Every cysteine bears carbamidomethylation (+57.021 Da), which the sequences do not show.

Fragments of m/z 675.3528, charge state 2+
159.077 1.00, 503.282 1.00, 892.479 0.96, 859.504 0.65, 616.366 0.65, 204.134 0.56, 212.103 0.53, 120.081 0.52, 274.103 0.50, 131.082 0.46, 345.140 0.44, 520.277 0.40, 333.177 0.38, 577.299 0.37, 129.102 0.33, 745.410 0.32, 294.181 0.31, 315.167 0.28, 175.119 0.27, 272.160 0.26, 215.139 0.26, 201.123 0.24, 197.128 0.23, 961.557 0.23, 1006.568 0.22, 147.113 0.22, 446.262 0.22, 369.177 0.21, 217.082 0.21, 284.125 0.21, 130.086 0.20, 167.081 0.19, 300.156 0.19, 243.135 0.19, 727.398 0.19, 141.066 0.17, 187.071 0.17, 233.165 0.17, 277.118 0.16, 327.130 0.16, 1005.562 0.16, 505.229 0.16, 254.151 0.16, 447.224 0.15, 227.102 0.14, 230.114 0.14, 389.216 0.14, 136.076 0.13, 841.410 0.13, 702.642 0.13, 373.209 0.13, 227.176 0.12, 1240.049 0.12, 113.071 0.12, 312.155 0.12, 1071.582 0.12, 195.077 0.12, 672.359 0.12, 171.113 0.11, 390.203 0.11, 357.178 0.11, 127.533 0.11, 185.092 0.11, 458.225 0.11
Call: ASADLFEIGLEGK
ID confidence: 99%
Modified residues: none
Theoretical neutral mass: 1348.6874 Da
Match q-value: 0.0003
Measured neutral mass: 1348.691 Da
Residues the ladder does not order: A1-S2
Ions assigned: 120.081 imm. F, 129.102 y1-H2O, 130.086 y1-NH3, 131.082 a2, 141.066 b2-H2O, 147.113 y1, 159.077 b2, 171.113 int(IG), 187.071 int(AD), 204.134 y2, 212.103 b3-H2O, 215.139 int(EI-CO), 230.114 b3, 243.135 int(EI), 274.103 int(SAD), 277.118 int(FE), 300.156 int(ADL), 315.167 y3-H2O, 327.130 b4-H2O, 333.177 y3, 345.140 b4, 357.178 int(GLEG), 373.209 y7(2+), 390.203 int(LFE), 446.262 y4, 447.224 int(ADLF), 458.225 b5, 503.282 y5, 505.229 int(DLFE), 616.366 y6, 727.398 y7-H2O, 745.410 y7, 892.479 y8, 1005.562 y9

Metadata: Proteolytic enzyme: trypsin. Spectra were acquired on Q Exactive.